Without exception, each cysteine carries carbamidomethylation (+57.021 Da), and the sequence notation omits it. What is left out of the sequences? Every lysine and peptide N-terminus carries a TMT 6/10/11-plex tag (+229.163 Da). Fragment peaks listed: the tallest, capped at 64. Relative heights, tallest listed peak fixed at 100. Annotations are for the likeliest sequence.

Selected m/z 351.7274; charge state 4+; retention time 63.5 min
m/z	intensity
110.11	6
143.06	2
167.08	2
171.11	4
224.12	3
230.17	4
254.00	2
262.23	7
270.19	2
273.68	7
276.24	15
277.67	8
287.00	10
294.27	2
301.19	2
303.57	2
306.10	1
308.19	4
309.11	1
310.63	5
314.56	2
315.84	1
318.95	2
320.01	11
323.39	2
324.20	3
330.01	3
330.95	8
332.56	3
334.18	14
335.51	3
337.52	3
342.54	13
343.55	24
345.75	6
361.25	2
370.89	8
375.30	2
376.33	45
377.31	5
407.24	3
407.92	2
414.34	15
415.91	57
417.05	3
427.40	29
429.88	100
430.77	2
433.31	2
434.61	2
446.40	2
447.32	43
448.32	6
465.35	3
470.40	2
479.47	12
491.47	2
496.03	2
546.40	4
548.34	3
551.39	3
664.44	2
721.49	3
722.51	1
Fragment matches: 376.33 = y1 +K | 447.32 = y2 +A | 546.40 = y3 +V | 342.54 = y4²⁺ +H | 370.89 = y5²⁺ +G | 427.40 = y6²⁺ +L | 301.19 = b1 +A | 414.34 = b2 +L | 551.39 = b3 +H | 276.24 = b3²⁺ | 664.44 = b4 +L | 721.49 = b5 +G | 429.88 = b6²⁺ +H | 287.00 = b6³⁺ | 479.47 = b7²⁺ +V | 320.01 = b7³⁺ | 343.55 = b8³⁺ +A | 110.11 = H immonium | 377.31 = y1 iso1 | 448.32 = y2 iso1 | 722.51 = b5 iso1
Putative peptide: ALHLGHVAK
P(correct): 0.99
Close rivals: n/a
Modified residues: only the fixed ones
Elemental formula: C59[13C]8H112N16[15N]2O14
Theoretical neutral mass: 1402.8814 Da
Error: -0.7 ppm
Explained intensity: 65%
Bond coverage: 8 of 8
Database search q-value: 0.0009
Protein match: ATP-dependent DNA helicase DDX31 (Ddx31, Q6NZQ2)
Protein's organism: Mus musculus
Precursor neutral mass: 1402.880 Da
Order taken from the database: none

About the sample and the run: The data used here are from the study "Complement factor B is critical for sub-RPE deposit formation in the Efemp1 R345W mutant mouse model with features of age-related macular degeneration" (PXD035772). Material from Mus musculus was analysed. The digest was prepared with trypsin. Acquisition: CID on Orbitrap Fusion Lumos. Fragment tolerance: 0.5 m/z.